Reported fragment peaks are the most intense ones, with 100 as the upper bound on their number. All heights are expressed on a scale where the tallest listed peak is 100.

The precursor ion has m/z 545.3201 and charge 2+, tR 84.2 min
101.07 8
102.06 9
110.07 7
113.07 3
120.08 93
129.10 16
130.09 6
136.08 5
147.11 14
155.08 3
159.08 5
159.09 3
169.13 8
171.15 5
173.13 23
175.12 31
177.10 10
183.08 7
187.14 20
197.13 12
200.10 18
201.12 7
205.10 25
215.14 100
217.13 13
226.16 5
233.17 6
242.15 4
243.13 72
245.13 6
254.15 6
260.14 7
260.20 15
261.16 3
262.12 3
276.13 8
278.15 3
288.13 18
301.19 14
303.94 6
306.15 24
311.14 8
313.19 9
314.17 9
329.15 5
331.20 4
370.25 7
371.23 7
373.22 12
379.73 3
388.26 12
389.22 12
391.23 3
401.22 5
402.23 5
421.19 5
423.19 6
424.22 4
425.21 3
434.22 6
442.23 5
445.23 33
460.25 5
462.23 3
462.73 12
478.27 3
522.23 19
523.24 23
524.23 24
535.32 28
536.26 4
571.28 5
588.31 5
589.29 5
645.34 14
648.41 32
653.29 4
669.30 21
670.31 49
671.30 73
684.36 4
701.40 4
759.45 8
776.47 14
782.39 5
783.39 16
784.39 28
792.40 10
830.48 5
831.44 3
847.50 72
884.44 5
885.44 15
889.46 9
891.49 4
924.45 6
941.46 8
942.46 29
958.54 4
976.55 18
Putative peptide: LEAQLFQLK
Estimated probability: 0.99
Close rivals: none
Chemical formula: C51H84N12O14
Calculated monoisotopic mass: 1088.6230 Da
Mass error: +2.4 ppm
Bond coverage: 8 of 8
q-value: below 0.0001
Protein match: GRIP and coiled-coil domain-containing protein 2 (Gcc2, Q8CHG3)
Residues: 1460-1468
Species: Mus musculus
Measured neutral mass: 1088.626 Da
Order not fixed by the main ion series: none
Explained peaks: y1 147.11; y2 260.20; y3 388.26; y4 535.32; y5 648.41; y6 776.47; y7 847.50; y8 976.55; b2 243.13; b3 314.17; b4 442.23; y1-H2O 129.10; y1-NH3 130.09; y3-H2O 370.25; y3-NH3 371.23; y6-NH3 759.45; y7-NH3 830.48; y8-H2O 958.54; b4-H2O 424.22; a2 215.14; int. EAQ-H2O 311.14; int. AQL 313.19; int. EAQ 329.15; int. QLF 389.22; int. AQLF 460.25; imm. Q 101.07; imm. E 102.06; imm. F 120.08
Probable co-eluting peptide: FGTLFTMDR [z=2] - y1 175.12; b2 205.10; b3 306.15; y3 421.19; y4 522.23; y5 669.30; y6 782.39

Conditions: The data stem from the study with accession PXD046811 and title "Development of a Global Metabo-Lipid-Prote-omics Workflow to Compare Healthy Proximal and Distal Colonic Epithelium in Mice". Origin (species): Mus musculus. MTBE/MeOH/NH4Cl extraction; protein pellet lysed in urea, reduced, alkylated, trypsin digested, C18 desalted; nanoLC Q Exactive HF-X, DDA, positive mode. Sample details: genotype: wild type; health: healthy. Digestion enzyme: trypsin. Note that the data were acquired on Q Exactive HF-X with HCD fragmentation.